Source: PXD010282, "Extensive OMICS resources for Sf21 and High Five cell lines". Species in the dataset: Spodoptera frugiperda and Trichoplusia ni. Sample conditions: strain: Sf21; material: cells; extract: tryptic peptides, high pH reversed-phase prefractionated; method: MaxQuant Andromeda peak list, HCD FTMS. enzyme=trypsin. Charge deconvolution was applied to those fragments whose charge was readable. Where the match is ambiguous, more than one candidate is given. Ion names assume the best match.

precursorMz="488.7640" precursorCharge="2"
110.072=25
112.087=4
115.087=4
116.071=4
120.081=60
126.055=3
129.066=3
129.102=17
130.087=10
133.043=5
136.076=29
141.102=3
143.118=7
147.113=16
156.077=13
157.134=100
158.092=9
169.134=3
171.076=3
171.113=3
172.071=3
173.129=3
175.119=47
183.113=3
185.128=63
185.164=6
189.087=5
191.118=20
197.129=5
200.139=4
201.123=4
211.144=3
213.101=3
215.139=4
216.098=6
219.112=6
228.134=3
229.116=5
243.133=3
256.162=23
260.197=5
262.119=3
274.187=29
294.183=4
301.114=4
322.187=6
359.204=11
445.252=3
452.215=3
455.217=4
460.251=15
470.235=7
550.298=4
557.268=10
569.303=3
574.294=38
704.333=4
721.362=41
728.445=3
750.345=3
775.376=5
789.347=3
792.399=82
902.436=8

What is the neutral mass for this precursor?
975.513 Da, calculated as (m/z − 1.00728) × 2.

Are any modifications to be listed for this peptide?
No, nothing to report.

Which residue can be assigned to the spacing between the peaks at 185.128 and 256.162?
Measured gap 71.034 versus residue mass 71.037: a match to alanine (A).

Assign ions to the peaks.
y1 +R = 175.119; y2 +V = 274.187; y4 +GE = 460.251; y6 +FN = 721.362; y7 +A = 792.399; b2 +AL = 185.128; b3 +A = 256.162; b6 +FNG = 574.294; y1-NH3 = 158.092; y6-NH3 = 704.333; y7-NH3 = 775.376; b6-NH3 = 557.268; a2 = 157.134; int(NG) = 172.071; int(AF-CO) = 191.118; int(EV-CO) = 201.123; int(AF) = 219.112; int(EV) = 229.116; int(FN) = 262.119; int(NGE) = 301.114; immonium R-NH3 = 112.087; immonium F = 120.081

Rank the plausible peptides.
ALAFNGEVR
Certainty: 99%